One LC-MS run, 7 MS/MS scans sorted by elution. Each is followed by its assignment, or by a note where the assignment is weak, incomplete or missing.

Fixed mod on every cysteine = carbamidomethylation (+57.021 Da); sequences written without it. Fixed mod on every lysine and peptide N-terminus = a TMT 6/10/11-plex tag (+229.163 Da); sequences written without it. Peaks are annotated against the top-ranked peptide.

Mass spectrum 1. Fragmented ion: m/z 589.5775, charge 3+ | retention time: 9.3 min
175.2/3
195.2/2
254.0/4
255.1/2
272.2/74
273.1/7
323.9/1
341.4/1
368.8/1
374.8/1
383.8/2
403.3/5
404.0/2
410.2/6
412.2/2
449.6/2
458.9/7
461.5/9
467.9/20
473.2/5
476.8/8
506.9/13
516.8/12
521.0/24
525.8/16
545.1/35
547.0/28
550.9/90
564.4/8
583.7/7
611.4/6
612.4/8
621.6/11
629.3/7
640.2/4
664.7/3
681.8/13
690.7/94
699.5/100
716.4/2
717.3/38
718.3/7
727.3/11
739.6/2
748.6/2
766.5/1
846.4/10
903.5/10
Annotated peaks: 175.2 = y1 +R; 272.2 = y2 +P; 640.2 = y5 +NSS(+79.97); 727.3 = y6 +S; 461.5 = y8^2 +GH; 525.8 = y9^2 +E; 473.2 = b2 +NE; 717.3 = b4 +ED; 846.4 = b5 +E; 903.5 = b6 +G; 521.0 = b7^2 +H; 564.4 = b8^2 +S; 621.6 = b9^2 +N; 664.7 = b10^2 +S; 629.3 = y6-H3PO4; 412.2 = y8-H3PO4^2; 476.8 = y9-H3PO4^2; 516.8 = y9-H2O^2; 612.4 = b9-H2O^2; 699.5 = b11-H3PO4^2; 718.3 = b4 M+1
Possible peptides:
1) NEEDEGHSNSS(+79.97)PR (confidence 98%)
Precursor mass error: -0.0 ppm | Share of listed intensity explained: 51% | Bonds covered: 10 of 12 | Protein: Heterogeneous nuclear ribonucleoprotein D0 (HNRNPD, Q14103) | Neutral mass: 1765.711 Da | Residues whose order the peaks leave open: N1-E2, E3-D4

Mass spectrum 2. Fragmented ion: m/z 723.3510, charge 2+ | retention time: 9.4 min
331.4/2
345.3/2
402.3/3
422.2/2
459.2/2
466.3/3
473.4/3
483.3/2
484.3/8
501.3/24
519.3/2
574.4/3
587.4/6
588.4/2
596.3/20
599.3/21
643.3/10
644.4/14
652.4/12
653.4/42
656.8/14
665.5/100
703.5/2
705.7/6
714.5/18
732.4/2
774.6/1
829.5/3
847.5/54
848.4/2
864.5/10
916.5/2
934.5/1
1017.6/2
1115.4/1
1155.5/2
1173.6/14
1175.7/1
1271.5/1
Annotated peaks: 599.3 = y4; 402.3 = b2 +TA; 473.4 = b3 +A; 574.4 = b4 +T; 732.4 = b6 +AS; 847.5 = b7 +D; 934.5 = b8 +S; 501.3 = y4-H3PO4; 703.5 = y6-H3PO4; 774.6 = y7-H3PO4; 829.5 = b7-H2O; 1173.6 = b10-H3PO4; 587.4 = b10-H3PO4^2; 848.4 = b7 M+1
Possible peptides:
1) TAATASDST(+79.97)RR (confidence 75%)
2) TAATASDS(+79.97)TRR (confidence 25%)
Too few site-determining ions to place the modification firmly.
Protein: NEDD8-conjugating enzyme UBE2F (UBE2F, Q969M7) | Neutral mass: 1444.687 Da

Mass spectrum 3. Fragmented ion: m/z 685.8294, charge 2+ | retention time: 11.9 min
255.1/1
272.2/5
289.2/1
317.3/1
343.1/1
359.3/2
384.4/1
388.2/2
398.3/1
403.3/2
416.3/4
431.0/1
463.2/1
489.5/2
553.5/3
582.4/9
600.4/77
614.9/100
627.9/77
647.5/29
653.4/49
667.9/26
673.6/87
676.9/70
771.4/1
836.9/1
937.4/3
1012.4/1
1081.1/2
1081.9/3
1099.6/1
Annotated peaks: 272.2 = y2 +PR; 359.3 = y3 +S; 416.3 = y4 +G; 600.4 = y6 +PS; 489.5 = b3 +SAT; 771.4 = b5 +TT(+79.97); 582.4 = y6-H2O; 673.6 = b5-H3PO4; 937.4 = b7-H2O; 676.9 = prec-H2O^2
Possible peptides:
1) SATTT(+79.97)PSGSPR (confidence 75%)
2) SATT(+79.97)TPSGSPR (confidence 20%)
Too few site-determining ions to place the modification firmly.
Protein: AP2-associated protein kinase 1 (AAK1, Q2M2I8) | Neutral mass: 1369.644 Da

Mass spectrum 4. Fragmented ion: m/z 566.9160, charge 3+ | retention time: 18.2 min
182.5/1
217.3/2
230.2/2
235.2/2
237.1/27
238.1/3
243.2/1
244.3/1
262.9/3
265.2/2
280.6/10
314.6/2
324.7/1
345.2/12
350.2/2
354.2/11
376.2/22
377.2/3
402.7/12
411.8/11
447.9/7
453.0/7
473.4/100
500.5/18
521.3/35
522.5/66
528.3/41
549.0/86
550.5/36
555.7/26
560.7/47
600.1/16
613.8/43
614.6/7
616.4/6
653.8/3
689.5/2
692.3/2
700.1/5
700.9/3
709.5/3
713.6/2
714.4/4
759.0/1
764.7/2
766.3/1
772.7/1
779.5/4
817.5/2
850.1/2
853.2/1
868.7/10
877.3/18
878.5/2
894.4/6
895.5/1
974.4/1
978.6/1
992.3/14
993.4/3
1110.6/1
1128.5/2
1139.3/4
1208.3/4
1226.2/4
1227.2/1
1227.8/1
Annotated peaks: 376.2 = y1 +K; 473.4 = y2 +P; 237.1 = y2^2; 280.6 = y3^2 +S; 354.2 = y4^2 +M(+15.99); 411.8 = y5^2 +D; 550.5 = y7^2 +DY; 877.3 = b5; 992.3 = b6 +D; 1139.3 = b7 +M(+15.99); 1226.2 = b8 +S; 613.8 = b8^2; 402.7 = y5-H2O^2; 894.4 = b6-H3PO4; 447.9 = b6-H3PO4^2; 521.3 = b7-H3PO4^2; 1128.5 = b8-H3PO4; 1208.3 = b8-H2O; 377.2 = y1 M+1; 895.5 = b6-H3PO4 M+1; 993.4 = b6 M+1; 1227.2 = b8 M+1
Possible peptides:
1) SDS(+79.97)DYDM(+15.99)SPK (confidence 65%)
2) S(+79.97)DSDYDM(+15.99)SPK (confidence 35%)
Too few site-determining ions to place the modification firmly.
Protein: 3',5'-cyclic-AMP phosphodiesterase 4A (PDE4A, P27815) | Neutral mass: 1697.726 Da

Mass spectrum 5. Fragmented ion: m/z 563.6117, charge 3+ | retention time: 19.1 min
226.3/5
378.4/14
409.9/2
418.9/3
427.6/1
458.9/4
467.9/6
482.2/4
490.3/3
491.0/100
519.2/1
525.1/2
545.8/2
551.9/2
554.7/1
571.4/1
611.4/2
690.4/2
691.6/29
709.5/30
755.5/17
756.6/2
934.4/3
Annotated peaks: 571.4 = y5; 755.5 = y7 +PS; 378.4 = y7^2; 491.0 = y9^2 +PQ; 525.1 = b3 +AGS(+79.97); 934.4 = b7; 611.4 = b5-H3PO4; 418.9 = b7-H3PO4^2; 458.9 = b7-H2O^2; 709.5 = b12^2 or b5; 756.6 = y7 M+1
Possible peptides:
1) AGS(+79.97)PSPQPSGELPR (confidence 75%)
2) AGSPS(+79.97)PQPSGELPR (confidence 10%)
Too few site-determining ions to place the modification firmly.
Protein: Rho GTPase-activating protein 45 (ARHGAP45, Q92619) | Neutral mass: 1687.813 Da

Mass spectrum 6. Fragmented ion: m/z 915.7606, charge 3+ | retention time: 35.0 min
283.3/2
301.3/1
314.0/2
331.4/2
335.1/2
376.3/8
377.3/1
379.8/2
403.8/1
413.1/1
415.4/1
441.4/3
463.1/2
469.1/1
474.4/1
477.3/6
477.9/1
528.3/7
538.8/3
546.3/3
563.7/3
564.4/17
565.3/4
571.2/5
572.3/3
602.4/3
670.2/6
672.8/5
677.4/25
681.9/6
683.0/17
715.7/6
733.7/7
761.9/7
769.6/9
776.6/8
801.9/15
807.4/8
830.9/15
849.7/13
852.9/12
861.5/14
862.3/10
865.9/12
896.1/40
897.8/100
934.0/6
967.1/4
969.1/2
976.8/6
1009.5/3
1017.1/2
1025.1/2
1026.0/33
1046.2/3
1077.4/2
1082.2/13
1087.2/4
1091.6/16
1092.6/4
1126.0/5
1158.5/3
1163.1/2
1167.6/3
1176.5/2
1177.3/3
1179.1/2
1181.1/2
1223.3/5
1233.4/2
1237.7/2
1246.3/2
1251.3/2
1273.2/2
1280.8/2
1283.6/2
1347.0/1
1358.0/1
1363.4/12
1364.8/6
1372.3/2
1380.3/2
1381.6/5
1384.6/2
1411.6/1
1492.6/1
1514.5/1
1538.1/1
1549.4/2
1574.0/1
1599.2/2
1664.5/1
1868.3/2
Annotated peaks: 376.3 = y1 +K; 477.3 = y2 +T; 564.4 = y3 +S; 677.4 = y4 +L; 776.6 = y5 +V; 1364.8 = y11; 683.0 = y11^2; 733.7 = y12^2 +T; 761.9 = y13^2 +G; 1381.6 = b11; 861.5 = b15^2; 1091.6 = b19^2; 441.4 = b3-H3PO4; 1283.6 = b11-H3PO4; 1363.4 = b11-H2O; 1026.0 = b18-H2O^2; 1126.0 = b20-H2O^2; 377.3 = y1 M+1; 565.3 = y3 M+1
Possible peptides:
1) AAS(+79.97)ADS(+79.97)TTEGTPADGFTVLSTK (confidence 45%)
2) AAS(+79.97)ADST(+79.97)TEGTPADGFTVLSTK (confidence 20%)
3) AAS(+79.97)ADSTT(+79.97)EGTPADGFTVLSTK (confidence 10%)
4) AASADS(+79.97)T(+79.97)TEGTPADGFTVLSTK (confidence 10%)
Too few site-determining ions to place the modification firmly.
Protein: Core histone macro-H2A.1 (MACROH2A1, O75367) | Neutral mass: 2744.260 Da

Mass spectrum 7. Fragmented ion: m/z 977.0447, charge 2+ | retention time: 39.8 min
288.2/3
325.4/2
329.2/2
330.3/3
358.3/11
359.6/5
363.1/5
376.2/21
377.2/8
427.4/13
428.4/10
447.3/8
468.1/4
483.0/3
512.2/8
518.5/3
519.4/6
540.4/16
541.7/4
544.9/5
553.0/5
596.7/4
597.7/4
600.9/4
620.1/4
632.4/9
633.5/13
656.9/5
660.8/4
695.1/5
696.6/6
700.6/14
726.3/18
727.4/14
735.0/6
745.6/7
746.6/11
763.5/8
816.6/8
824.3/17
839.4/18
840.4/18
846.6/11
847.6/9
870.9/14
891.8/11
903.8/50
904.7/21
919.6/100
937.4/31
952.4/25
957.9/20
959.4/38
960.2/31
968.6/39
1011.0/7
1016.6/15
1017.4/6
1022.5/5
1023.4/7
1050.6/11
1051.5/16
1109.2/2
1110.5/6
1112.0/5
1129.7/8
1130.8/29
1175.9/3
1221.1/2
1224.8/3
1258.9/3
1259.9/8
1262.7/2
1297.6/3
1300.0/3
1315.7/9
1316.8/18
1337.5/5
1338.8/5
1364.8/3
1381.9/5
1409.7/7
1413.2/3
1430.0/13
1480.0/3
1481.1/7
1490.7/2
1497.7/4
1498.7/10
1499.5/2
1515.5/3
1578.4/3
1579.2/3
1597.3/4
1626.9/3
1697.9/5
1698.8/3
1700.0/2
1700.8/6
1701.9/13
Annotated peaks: 376.2 = y1 +K; 447.3 = y2 +A; 518.5 = y3 +A; 632.4 = y4 +N; 745.6 = y5 +L; 846.6 = y6 +T; 903.8 = y7 +G; 1016.6 = y8 +I; 1129.7 = y9 +L; 1258.9 = y10 +E; 1315.7 = y11 +G; 695.1 = b4; 824.3 = b5 +E; 937.4 = b6 +L; 1050.6 = b7 +I; 427.4 = b2-H3PO4; 540.4 = b3-H3PO4; 726.3 = b5-H3PO4; 839.4 = b6-H3PO4; 919.6 = b6-H2O; 952.4 = b7-H3PO4; 1110.5 = b9-H3PO4; 1480.0 = b13-H3PO4; 330.3 = a1; 1022.5 = a7; 358.3 = b1 or y1-H2O; 904.7 = y7 M+1
Possible peptides:
1) QS(+79.97)LGELIGTLNAAK (confidence 99%)
Precursor mass error: -0.0 ppm | Share of listed intensity explained: 44% | Bonds covered: 11 of 13 | Protein: Triosephosphate isomerase (TPI1, P60174) | Neutral mass: 1952.075 Da | Residues whose order the peaks leave open: Q1-L3

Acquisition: Sample: Homo sapiens. Experimental condition: strain: ALL-5 primary acute lymphoblastic leukemia cells; material: cells (G1 phase, elutriated); health: acute lymphoblastic leukemia; medium: Iscove's Modified Dulbecco's Medium with supplements; extract: phosphopeptide enriched (TiO2 and Fe-NTA). Digestion: trypsin. Instrument for these spectra: Orbitrap Fusion Lumos. Fragment tolerance: 0.5 m/z.